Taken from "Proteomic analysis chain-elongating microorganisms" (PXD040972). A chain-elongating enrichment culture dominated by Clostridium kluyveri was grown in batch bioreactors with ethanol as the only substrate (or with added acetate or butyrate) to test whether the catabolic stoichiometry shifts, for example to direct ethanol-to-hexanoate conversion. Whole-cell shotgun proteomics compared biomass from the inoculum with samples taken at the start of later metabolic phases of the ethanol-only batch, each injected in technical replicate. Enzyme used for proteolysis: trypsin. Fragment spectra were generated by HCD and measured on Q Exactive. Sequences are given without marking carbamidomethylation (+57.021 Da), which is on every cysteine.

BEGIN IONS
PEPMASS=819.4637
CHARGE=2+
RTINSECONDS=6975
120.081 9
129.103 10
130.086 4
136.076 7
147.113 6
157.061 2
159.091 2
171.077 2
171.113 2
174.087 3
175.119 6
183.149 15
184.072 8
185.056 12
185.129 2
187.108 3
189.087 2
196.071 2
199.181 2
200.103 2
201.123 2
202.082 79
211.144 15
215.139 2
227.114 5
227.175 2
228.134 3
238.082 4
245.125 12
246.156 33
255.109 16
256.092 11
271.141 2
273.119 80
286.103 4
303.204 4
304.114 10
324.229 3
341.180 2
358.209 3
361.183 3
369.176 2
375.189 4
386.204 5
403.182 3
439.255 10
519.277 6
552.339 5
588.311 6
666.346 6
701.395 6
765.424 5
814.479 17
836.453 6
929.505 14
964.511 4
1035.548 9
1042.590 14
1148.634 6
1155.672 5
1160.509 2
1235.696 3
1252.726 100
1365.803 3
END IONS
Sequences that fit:
1) NSAIPLIDLINIDAR: 0.99
Molecular formula: C72H124N20O23 | Calculated monoisotopic mass: 1636.9148 Da | Precursor mass error: -1.2 ppm | Explained intensity: 78% | Bond coverage: 12 of 14 | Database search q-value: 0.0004
Peak identities:
* 175.119 = y1+
* 246.156 = y2+
* 361.183 = y3+
* 588.311 = y5+
* 701.395 = y6+
* 814.479 = y7+
* 929.505 = y8+
* 1042.590 = y9+
* 1155.672 = y10+
* 1252.726 = y11+
* 1365.803 = y12+
* 202.082 = b2+
* 273.119 = b3+
* 386.204 = b4+
* 1235.696 = y11-NH3+
* 184.072 = b2-H2O+
* 185.056 = b2-NH3+
* 255.109 = b3-H2O+
* 256.092 = b3-NH3+
* 369.176 = b4-NH3+
* 174.087 = a2+
* 245.125 = a3+
* 358.209 = a4+
* 183.149 = int. IP-CO
* 185.129 = int. AI
* 199.181 = int. LI-CO
* 211.144 = int. IP
* 227.175 = int. LI
* 228.134 = int. IN
* 324.229 = int. IPL
* 439.255 = int. PLID
* 552.339 = int. PLIDL